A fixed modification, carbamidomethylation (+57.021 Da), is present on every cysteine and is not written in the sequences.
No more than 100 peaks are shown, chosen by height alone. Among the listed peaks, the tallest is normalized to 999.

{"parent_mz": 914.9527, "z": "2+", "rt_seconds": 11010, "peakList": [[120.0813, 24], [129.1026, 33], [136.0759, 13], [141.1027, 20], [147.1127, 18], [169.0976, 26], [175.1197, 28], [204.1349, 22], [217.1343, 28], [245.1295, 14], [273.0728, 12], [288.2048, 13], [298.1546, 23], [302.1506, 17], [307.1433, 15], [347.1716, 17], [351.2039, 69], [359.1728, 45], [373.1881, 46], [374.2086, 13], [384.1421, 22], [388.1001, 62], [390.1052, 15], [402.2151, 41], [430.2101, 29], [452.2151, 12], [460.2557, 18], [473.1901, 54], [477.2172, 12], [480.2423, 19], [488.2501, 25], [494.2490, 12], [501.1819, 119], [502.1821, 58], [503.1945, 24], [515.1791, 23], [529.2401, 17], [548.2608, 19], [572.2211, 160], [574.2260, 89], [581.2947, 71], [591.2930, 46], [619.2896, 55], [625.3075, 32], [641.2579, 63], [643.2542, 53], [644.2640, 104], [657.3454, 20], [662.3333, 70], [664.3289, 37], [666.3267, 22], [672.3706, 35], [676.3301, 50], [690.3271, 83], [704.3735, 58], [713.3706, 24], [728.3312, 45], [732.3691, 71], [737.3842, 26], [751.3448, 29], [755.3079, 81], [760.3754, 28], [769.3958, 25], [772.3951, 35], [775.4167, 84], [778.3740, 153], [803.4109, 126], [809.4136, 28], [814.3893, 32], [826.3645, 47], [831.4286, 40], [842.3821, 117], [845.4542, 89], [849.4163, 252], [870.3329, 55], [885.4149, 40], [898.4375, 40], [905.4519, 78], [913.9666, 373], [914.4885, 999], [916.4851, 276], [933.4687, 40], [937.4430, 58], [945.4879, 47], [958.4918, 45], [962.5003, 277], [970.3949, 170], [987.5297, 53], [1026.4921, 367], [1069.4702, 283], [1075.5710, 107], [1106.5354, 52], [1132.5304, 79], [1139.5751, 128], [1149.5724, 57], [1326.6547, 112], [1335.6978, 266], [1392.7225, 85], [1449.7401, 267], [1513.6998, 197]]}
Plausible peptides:
#1 APFGGPYLLANM(+15.99)TEFGK | firm
Molecular formula: C85H125N19O24S
Bond coverage: 12 of 16
Residues whose order the peaks leave open: A1-P2, F3-G4, P6-Y7, L9-A10
Fragment matches:
y(9)+: 1026.4921
y(9)-CH4SO+: 962.5003
y(14)-CH4SO+: 1449.7401
y(12)-CH4SO+: 1335.6978
y(8)-CH4SO+: 849.4163
y(7)-CH4SO+: 778.3740
y(10)+: 1139.5751
b(8)+: 803.4109
y(13)-CH4SO+: 1392.7225
a(8)+: 775.4167
b(7)+: 690.3271
y(5)+: 581.2947
a(7)+: 662.3333
y(3)+: 351.2039
internal PFGGPY: 619.2896
b(10)+: 987.5297
b(4)+: 373.1881
internal PFGG: 359.1728
y(6)+: 728.3312
a(5)+: 402.2151
y(6)-CH4SO+: 664.3289
internal PYLLAN: 672.3706
y(1)-H2O+: 129.1026
b(5)+: 430.2101
b(2)+: 169.0976
immonium F: 120.0813
b(3)-H2O+: 298.1546
y(2)+: 204.1349
a(2)+: 141.1027
y(4)+: 480.2423
y(1)+: 147.1127
internal PFG: 302.1506
internal PYL: 374.2086
immonium Y: 136.0759

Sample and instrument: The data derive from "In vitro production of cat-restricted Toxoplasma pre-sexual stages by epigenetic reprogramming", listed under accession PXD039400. Organisms in this study: Homo sapiens and Toxoplasma gondii RH. Infected human fibroblasts were lysed in cell lysis buffer. Proteins were stacked on a NuPAGE gel and digested in-gel with trypsin. NanoLC-MS/MS used a 200 cm µPAC column, a 360-min gradient and a Q Exactive HF. The sample: strain: RH AP2XII-1 mAID / AP2XI-2 mAID; material: infected human foreskin fibroblast cells; genotype: AP2XII-1 and AP2XI-2 conditional double knockdown (auxin-inducible degron); treatment: indole-3-acetic acid (AP2 depletion); time: 48 h; medium: DMEM with 10% fetal bovine serum. Enzyme: trypsin. Spectra were acquired on Q Exactive HF.